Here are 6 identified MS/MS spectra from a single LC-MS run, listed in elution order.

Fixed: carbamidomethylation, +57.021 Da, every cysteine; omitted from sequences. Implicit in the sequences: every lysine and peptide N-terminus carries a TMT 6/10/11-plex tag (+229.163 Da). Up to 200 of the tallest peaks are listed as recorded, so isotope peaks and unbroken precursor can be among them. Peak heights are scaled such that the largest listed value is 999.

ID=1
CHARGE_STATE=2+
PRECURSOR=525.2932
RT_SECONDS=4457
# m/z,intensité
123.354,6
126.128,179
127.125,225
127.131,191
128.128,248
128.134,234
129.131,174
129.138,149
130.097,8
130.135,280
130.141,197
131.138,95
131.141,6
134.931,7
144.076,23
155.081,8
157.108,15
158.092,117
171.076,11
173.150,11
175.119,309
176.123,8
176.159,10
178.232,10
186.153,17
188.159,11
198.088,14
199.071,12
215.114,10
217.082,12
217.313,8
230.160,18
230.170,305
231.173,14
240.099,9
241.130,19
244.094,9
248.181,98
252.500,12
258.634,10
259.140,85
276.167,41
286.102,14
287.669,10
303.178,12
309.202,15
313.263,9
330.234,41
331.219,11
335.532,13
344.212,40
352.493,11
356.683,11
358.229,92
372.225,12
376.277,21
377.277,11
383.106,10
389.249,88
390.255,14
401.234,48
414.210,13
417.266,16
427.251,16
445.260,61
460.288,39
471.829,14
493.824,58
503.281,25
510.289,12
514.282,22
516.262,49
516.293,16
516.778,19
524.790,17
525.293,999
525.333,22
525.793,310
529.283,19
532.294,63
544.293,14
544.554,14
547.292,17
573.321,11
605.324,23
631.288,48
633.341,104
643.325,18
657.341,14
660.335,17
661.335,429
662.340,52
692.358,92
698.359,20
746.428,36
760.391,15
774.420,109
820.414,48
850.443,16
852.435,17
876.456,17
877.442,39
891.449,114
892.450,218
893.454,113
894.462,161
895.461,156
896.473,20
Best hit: QSSEITR
Posterior probability: 0.99
Calculated monoisotopic mass: 1048.5716 Da
Matched intensity: 74%
Backbone bonds with an ion: 6 of 6
Fragment annotation:
- reporter, 126.128
- reporter, 127.125
- reporter, 127.131
- reporter, 128.128
- reporter, 128.134
- reporter, 129.131
- reporter, 129.138
- reporter, 130.135
- reporter, 130.141
- reporter, 131.138
- reporter, 131.141
- y1-H2O, 157.108
- y1-NH3, 158.092
- y1, 175.119
- y1 isotope, 176.123
- internal SE-H2O, 199.071
- internal SE, 217.082
- tag ion, 230.170
- tag ion isotope, 231.173
- y2-NH3, 259.140
- y2, 276.167
- a1, 330.234
- b1, 358.229
- y3-NH3, 372.225
- y3, 389.249
- y3 isotope, 390.255
- a2, 417.266
- b2-H2O, 427.251
- b2, 445.260
- b3-H2O, 514.282
- p-NH3^2+, 516.778
- p^2+, 525.293
- p^2+ isotope, 525.793
- b3, 532.294
- y5, 605.324
- a4, 633.341
- b4-H2O, 643.325
- b4, 661.335
- b4 isotope, 662.340
- y6, 692.358
- a5, 746.428
- b5, 774.420

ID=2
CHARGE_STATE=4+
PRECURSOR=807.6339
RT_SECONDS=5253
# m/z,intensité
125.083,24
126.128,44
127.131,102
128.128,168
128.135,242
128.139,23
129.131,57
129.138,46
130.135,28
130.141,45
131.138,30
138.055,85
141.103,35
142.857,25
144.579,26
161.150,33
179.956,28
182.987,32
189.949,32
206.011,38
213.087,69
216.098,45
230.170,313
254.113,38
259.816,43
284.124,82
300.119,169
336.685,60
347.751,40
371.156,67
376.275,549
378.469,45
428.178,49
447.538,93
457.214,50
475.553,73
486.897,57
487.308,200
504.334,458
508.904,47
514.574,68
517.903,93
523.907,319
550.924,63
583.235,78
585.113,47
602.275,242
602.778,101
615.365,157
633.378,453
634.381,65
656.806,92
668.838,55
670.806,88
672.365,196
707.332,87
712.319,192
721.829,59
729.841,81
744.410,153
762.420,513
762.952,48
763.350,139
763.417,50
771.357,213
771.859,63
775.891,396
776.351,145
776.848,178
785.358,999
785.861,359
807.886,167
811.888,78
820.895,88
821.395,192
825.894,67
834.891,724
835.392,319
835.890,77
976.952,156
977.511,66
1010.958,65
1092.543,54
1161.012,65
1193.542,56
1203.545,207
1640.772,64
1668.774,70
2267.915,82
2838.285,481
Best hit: RGGGDEESGEHTQVPADSPDSQEEQK
Posterior probability: 0.90
Calculated monoisotopic mass: 3226.5016 Da
Matched intensity: 74%
Backbone bonds with an ion: 11 of 25
Fragment annotation:
- reporter, 126.128
- reporter, 127.131
- reporter, 128.128
- reporter, 128.135
- reporter, 128.139
- reporter, 129.131
- reporter, 129.138
- reporter, 130.135
- reporter, 130.141
- reporter, 131.138
- internal PD, 213.087
- internal SQ, 216.098
- tag ion, 230.170
- internal PAD, 284.124
- internal DSP, 300.119
- b5^2+, 336.685
- internal PADS, 371.156
- y1, 376.275
- internal PDSQ, 428.178
- b11^3+, 447.538
- b7-NH3^2+, 457.214
- y2-NH3, 487.308
- y2, 504.334
- b13^3+, 523.907
- internal PADSPD, 583.235
- b10^2+, 602.275
- b10^2+ isotope, 602.778
- y3-H2O, 615.365
- y3, 633.378
- y3 isotope, 634.381
- b11^2+, 670.806
- b5, 672.365
- b12-H2O^2+, 712.319
- y4-H2O, 744.410
- y4, 762.420
- y4 isotope, 763.417
- b13-H2O^2+, 776.351
- b13-NH3^2+, 776.848
- b13^2+, 785.358
- b13^2+ isotope, 785.861
- y13-H2O^2+, 820.895
- y13-NH3^2+, 821.395
- b14-H2O^2+, 825.894
- b14^2+, 834.891
- b14^2+ isotope, 835.392
- b14^2+ 2nd isotope, 835.890
- y6, 977.511
- b18-H2O^2+, 1010.958
- y7, 1092.543
- b21-NH3^2+, 1161.012
- b10, 1203.545
- a14, 1640.772
- b14, 1668.774

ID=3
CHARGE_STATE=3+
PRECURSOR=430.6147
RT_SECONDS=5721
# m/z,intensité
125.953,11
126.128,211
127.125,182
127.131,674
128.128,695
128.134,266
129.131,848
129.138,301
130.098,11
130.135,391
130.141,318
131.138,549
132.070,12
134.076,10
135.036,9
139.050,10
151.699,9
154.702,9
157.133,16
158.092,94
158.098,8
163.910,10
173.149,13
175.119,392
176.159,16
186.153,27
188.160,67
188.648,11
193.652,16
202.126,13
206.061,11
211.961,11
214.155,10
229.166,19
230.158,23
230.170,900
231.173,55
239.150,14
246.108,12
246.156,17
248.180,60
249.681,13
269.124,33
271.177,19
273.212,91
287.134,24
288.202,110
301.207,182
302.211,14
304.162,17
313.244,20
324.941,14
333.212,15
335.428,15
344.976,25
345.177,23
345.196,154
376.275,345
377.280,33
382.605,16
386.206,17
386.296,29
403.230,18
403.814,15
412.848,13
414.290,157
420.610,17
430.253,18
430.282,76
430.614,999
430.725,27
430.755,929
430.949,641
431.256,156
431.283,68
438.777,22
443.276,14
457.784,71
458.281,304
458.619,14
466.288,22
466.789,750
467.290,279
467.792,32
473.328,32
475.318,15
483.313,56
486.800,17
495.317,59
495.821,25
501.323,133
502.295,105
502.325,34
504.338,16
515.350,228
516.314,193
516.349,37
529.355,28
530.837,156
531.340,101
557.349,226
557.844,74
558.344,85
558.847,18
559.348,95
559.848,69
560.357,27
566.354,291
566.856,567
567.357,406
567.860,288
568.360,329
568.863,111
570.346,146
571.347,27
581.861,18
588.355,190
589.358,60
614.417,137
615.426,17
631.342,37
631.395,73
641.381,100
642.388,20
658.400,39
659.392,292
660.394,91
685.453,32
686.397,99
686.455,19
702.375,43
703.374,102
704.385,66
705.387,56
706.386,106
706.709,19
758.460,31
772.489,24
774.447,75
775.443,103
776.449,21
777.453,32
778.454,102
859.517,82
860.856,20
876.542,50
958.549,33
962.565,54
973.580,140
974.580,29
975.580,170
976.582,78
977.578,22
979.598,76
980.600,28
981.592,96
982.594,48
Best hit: AISSAVRK
Posterior probability: 0.99
Calculated monoisotopic mass: 1288.8233 Da
Matched intensity: 53%
Backbone bonds with an ion: 7 of 7
Fragment annotation:
- reporter, 126.128
- reporter, 127.125
- reporter, 127.131
- reporter, 128.128
- reporter, 128.134
- reporter, 129.131
- reporter, 129.138
- reporter, 130.135
- reporter, 130.141
- reporter, 131.138
- tag ion, 230.170
- tag ion isotope, 231.173
- internal SSA, 246.108
- a1, 273.212
- b1, 301.207
- b1 isotope, 302.211
- internal SSAV, 345.177
- y1, 376.275
- y1 isotope, 377.280
- a2, 386.296
- b2, 414.290
- p^3+, 430.614
- p^3+ isotope, 430.949
- p^3+ 2nd isotope, 431.283
- y6^2+, 438.777
- b7^2+, 457.784
- a3, 473.328
- b3-H2O, 483.313
- y7-NH3^2+, 486.800
- y7^2+, 495.317
- y7^2+ isotope, 495.821
- b3, 501.323
- b3 isotope, 502.325
- y2-NH3, 515.350
- y2-NH3 isotope, 516.349
- a4, 560.357
- b4-H2O, 570.346
- b4-H2O isotope, 571.347
- b4, 588.355
- b4 isotope, 589.358
- y3-NH3, 614.417
- y3-NH3 isotope, 615.426
- a5, 631.395
- b5-H2O, 641.381
- b5-H2O isotope, 642.388
- b5, 659.392
- b5 isotope, 660.394
- y4-NH3, 685.453
- y4-NH3 isotope, 686.455
- b6, 758.460
- y5-NH3, 772.489
- y6-NH3, 859.517
- y6, 876.542

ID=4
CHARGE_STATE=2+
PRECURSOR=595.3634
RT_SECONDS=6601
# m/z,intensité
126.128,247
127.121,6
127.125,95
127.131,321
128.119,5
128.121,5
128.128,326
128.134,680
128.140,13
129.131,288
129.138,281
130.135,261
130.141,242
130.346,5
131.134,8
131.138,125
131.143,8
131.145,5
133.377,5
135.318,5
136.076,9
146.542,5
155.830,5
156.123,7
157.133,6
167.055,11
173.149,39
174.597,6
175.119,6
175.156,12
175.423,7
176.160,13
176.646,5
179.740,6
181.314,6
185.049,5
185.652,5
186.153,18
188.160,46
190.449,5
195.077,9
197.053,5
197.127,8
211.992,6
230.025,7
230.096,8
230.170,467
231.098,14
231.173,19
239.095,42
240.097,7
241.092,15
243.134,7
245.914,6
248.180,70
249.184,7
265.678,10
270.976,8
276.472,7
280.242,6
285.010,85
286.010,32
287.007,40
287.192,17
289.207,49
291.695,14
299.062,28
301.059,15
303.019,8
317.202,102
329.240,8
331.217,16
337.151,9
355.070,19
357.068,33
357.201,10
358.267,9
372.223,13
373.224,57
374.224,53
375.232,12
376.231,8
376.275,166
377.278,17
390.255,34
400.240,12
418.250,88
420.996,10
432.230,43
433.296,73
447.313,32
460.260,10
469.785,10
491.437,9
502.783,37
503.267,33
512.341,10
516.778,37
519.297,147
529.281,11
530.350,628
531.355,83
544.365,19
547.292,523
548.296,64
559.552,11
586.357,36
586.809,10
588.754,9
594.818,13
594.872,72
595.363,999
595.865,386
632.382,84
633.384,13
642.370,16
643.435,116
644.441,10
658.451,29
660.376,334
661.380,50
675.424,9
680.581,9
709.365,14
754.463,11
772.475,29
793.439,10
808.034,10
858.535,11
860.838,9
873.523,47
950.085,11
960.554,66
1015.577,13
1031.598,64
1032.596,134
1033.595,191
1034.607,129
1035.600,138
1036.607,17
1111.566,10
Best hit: STELPGK
Posterior probability: 0.99
Calculated monoisotopic mass: 1188.7120 Da
Matched intensity: 78%
Backbone bonds with an ion: 6 of 6
Fragment annotation:
- reporter, 126.128
- reporter, 127.121
- reporter, 127.125
- reporter, 127.131
- reporter, 128.121
- reporter, 128.128
- reporter, 128.134
- reporter, 128.140
- reporter, 129.131
- reporter, 129.138
- reporter, 130.135
- reporter, 130.141
- reporter, 131.134
- reporter, 131.138
- reporter, 131.143
- reporter, 131.145
- tag ion, 230.170
- internal TE, 231.098
- tag ion isotope, 231.173
- internal EL, 243.134
- a1, 289.207
- b1, 317.202
- y1-H2O, 358.267
- y1, 376.275
- y1 isotope, 377.278
- a2, 390.255
- b2-H2O, 400.240
- b2, 418.250
- y2, 433.296
- y3-H2O, 512.341
- a3, 519.297
- b3-H2O, 529.281
- y3, 530.350
- y3 isotope, 531.355
- b3, 547.292
- b3 isotope, 548.296
- p-H2O^2+, 586.357
- p^2+, 595.363
- p^2+ isotope, 595.865
- a4, 632.382
- a4 isotope, 633.384
- b4-H2O, 642.370
- y4, 643.435
- y4 isotope, 644.441
- b4, 660.376
- b4 isotope, 661.380
- y5-H2O, 754.463
- y5, 772.475
- y6, 873.523

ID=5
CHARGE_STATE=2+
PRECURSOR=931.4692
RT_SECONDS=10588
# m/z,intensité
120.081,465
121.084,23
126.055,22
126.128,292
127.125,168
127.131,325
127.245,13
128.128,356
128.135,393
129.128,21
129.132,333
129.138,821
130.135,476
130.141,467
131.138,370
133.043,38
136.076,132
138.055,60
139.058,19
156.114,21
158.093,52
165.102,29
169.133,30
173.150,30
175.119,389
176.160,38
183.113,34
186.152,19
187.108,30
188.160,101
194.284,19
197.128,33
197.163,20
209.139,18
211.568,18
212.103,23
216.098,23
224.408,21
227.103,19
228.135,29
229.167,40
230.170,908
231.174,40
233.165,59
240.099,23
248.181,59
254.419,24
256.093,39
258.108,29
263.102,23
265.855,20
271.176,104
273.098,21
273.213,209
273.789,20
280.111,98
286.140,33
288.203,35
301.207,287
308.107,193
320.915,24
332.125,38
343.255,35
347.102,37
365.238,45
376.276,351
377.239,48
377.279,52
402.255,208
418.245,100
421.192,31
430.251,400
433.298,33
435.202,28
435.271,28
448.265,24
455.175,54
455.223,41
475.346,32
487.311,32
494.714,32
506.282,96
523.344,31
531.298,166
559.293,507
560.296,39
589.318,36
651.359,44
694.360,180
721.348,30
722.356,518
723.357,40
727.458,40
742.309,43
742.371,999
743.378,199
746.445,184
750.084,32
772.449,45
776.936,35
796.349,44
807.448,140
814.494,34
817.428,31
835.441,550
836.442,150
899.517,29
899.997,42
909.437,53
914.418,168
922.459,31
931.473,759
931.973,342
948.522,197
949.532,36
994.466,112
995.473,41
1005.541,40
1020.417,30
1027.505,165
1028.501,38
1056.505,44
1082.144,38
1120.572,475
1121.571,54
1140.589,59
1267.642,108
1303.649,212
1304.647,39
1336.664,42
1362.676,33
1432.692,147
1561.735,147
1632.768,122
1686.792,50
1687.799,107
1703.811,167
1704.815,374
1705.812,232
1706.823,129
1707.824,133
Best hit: AEEYILGDFCFLR
Posterior probability: 0.99
Calculated monoisotopic mass: 1860.9283 Da
Matched intensity: 77%
Backbone bonds with an ion: 12 of 12
Fragment annotation:
- imm. F, 120.081
- imm. F isotope, 121.084
- reporter, 126.128
- reporter, 127.125
- reporter, 127.131
- reporter, 128.128
- reporter, 128.135
- reporter, 129.128
- reporter, 129.132
- reporter, 129.138
- reporter, 130.135
- reporter, 130.141
- reporter, 131.138
- imm. C(cam), 133.043
- imm. Y, 136.076
- y1-NH3, 158.093
- y1, 175.119
- tag ion, 230.170
- tag ion isotope, 231.174
- internal DF, 263.102
- y2-NH3, 271.176
- a1, 273.213
- internal FC-CO, 280.111
- internal LGD, 286.140
- y2, 288.203
- b1, 301.207
- internal FC, 308.107
- a2, 402.255
- y3-NH3, 418.245
- internal CFL, 421.192
- b2, 430.251
- y3, 435.271
- internal FCF, 455.175
- a3, 531.298
- b3, 559.293
- b3 isotope, 560.296
- a4, 694.360
- b4, 722.356
- b4 isotope, 723.357
- y5, 742.371
- y5 isotope, 743.378
- a5, 807.448
- b5-H2O, 817.428
- b5, 835.441
- b5 isotope, 836.442
- y7, 914.418
- p-H2O^2+, 922.459
- p^2+, 931.473
- p^2+ isotope, 931.973
- b6, 948.522
- b6 isotope, 949.532
- b7, 1005.541
- y8, 1027.505
- y8 isotope, 1028.501
- b8, 1120.572
- b8 isotope, 1121.571
- y9, 1140.589
- b9, 1267.642
- y10, 1303.649
- y10 isotope, 1304.647
- y11, 1432.692
- y12, 1561.735

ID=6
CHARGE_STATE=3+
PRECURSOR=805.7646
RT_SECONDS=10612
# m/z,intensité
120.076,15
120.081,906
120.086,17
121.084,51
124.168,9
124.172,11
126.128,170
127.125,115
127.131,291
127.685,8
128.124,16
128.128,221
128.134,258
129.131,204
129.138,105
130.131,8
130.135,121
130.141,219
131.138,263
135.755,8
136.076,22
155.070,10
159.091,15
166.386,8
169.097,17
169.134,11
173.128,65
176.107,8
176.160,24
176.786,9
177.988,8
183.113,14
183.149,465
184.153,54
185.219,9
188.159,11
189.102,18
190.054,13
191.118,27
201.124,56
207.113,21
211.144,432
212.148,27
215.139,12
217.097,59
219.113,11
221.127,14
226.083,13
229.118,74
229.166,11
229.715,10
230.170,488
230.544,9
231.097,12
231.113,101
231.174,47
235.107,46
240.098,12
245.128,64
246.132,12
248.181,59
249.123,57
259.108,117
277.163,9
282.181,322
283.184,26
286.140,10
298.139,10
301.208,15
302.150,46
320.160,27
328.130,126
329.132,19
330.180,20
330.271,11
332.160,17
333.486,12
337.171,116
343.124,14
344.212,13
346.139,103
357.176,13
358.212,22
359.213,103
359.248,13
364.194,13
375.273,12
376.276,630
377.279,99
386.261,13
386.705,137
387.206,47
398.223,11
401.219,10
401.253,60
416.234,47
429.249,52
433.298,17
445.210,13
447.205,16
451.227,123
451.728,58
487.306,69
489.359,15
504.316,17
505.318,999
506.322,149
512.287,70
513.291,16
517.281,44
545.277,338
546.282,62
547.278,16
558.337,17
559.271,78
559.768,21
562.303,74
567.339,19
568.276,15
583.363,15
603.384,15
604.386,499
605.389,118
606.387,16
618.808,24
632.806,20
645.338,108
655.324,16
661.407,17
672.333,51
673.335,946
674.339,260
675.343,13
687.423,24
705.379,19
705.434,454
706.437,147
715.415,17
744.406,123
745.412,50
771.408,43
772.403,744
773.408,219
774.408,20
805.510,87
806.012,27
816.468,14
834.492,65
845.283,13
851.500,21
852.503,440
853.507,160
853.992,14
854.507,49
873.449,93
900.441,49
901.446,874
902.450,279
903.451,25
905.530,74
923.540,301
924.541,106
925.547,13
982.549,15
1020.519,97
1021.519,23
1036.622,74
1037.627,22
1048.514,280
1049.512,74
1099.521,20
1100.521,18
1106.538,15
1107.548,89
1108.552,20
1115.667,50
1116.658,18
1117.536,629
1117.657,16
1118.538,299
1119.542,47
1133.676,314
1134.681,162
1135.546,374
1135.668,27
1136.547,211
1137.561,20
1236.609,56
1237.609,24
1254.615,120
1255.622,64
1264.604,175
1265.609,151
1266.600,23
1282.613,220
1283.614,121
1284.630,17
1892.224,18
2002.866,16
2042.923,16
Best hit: EGEQVEFSFPLAFTVEK
Posterior probability: 0.99
Calculated monoisotopic mass: 2414.2775 Da
Matched intensity: 87%
Backbone bonds with an ion: 16 of 16
Fragment annotation:
- imm. F, 120.081
- imm. F isotope, 121.084
- reporter, 126.128
- reporter, 127.125
- reporter, 127.131
- reporter, 128.124
- reporter, 128.128
- reporter, 128.134
- reporter, 129.131
- reporter, 129.138
- reporter, 130.131
- reporter, 130.135
- reporter, 130.141
- reporter, 131.138
- internal TV-CO, 173.128
- internal TV-H2O, 183.113
- internal PL-CO, 183.149
- internal PL-CO isotope, 184.153
- internal AF-CO, 191.118
- internal TV, 201.124
- internal FS-CO, 207.113
- internal PL, 211.144
- internal PL isotope, 212.148
- internal FS-H2O, 217.097
- internal AF, 219.113
- internal FT-CO, 221.127
- internal VE, 229.118
- tag ion, 230.170
- internal FT-H2O, 231.113
- internal FS, 235.107
- internal FP, 245.128
- internal FP isotope, 246.132
- internal FT, 249.123
- internal PLA, 282.181
- internal PLA isotope, 283.184
- internal AFT-H2O, 302.150
- internal AFT, 320.160
- internal SFP, 332.160
- y4-H2O^2+, 344.212
- internal EQV, 357.176
- internal FPL, 358.212
- b1, 359.213
- y1-NH3, 359.248
- y1, 376.276
- y1 isotope, 377.279
- b2-H2O, 398.223
- b2, 416.234
- internal FPLA, 429.249
- y2-H2O, 487.306
- y2, 505.318
- y2 isotope, 506.322
- a3, 517.281
- b3, 545.277
- b3 isotope, 546.282
- y8-H2O^2+, 558.337
- y8^2+, 567.339
- y3, 604.386
- y3 isotope, 605.389
- y3 2nd isotope, 606.387
- a4, 645.338
- b4-H2O, 655.324
- b4, 673.335
- b4 isotope, 674.339
- b4 2nd isotope, 675.343
- y4-H2O, 687.423
- y4, 705.434
- y4 isotope, 706.437
- a5, 744.406
- a5 isotope, 745.412
- b5, 772.403
- b5 isotope, 773.408
- b5 2nd isotope, 774.408
- y5-H2O, 834.492
- y5, 852.503
- y5 isotope, 853.507
- y5 2nd isotope, 854.507
- a6, 873.449
- b6, 901.446
- b6 isotope, 902.450
- b6 2nd isotope, 903.451
- y6-H2O, 905.530
- y6, 923.540
- y6 isotope, 924.541
- y6 2nd isotope, 925.547
- a7, 1020.519
- a7 isotope, 1021.519
- y7, 1036.622
- y7 isotope, 1037.627
- b7, 1048.514
- b7 isotope, 1049.512
- a8, 1107.548
- a8 isotope, 1108.552
- y8-H2O, 1115.667
- b8-H2O, 1117.536
- b8-H2O isotope, 1118.538
- b8-H2O 2nd isotope, 1119.542
- y8, 1133.676
- y8 isotope, 1134.681
- b8, 1135.546
- b8 isotope, 1136.547
- a9, 1254.615
- a9 isotope, 1255.622
- b9-H2O, 1264.604
- b9-H2O isotope, 1265.609
- b9, 1282.613
- b9 isotope, 1283.614

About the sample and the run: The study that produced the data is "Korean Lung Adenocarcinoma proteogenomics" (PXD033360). Sampled organism(s): Homo sapiens. Sample conditions: material: lung tissue; clinical group: never-smoker lung adenocarcinoma without EGFR or ALK alteration; extract: tryptic peptides, high-pH reversed-phase fraction, global proteome; fraction: 18. The proteins had been digested by trypsin. Instrument: Q Exactive (fragmentation by HCD).